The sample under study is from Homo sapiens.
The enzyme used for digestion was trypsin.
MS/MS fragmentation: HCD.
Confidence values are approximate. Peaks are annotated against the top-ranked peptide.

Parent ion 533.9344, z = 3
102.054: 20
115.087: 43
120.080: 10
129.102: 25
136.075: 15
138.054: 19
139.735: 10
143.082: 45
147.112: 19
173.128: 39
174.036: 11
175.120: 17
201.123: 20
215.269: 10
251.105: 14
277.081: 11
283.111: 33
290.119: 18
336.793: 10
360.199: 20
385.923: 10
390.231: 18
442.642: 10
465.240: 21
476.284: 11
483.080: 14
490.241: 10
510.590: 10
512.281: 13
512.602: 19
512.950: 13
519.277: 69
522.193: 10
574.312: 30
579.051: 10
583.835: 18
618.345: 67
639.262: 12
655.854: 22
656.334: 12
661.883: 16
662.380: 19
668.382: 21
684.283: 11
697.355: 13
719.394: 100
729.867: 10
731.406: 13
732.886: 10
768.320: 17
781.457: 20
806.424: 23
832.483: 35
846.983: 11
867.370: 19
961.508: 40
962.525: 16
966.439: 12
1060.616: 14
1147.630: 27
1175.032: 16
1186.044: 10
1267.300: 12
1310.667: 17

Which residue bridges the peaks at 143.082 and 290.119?
Delta = 147.037; match: methionine (M) with oxidation (residue mass 147.035).

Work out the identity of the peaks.
147.112 -> y1 | 390.231 -> y3 | 519.277 -> y4 | 618.345 -> y5 | 719.394 -> y6 | 360.199 -> y6++ | 832.483 -> y7 | 961.508 -> y8 | 1147.630 -> y10 | 574.312 -> y10++ | 1310.667 -> y11 | 655.854 -> y11++ | 143.082 -> b2 | 290.119 -> b3 | 768.320 -> b7 | 129.102 -> y1-H2O | 522.193 -> b5-H2O | 115.087 -> a2 | 512.602 -> p-CH4SO+++ | 173.128 -> int. TV-CO | 201.123 -> int. TV | 102.054 -> imm E | 136.075 -> imm Y

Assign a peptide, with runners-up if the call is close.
{"AAM(ox)YSVEITVEKDK": "high, 99%"}

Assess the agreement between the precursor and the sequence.
The deviation from the calculated m/z of 533.9360 is -3.0 ppm.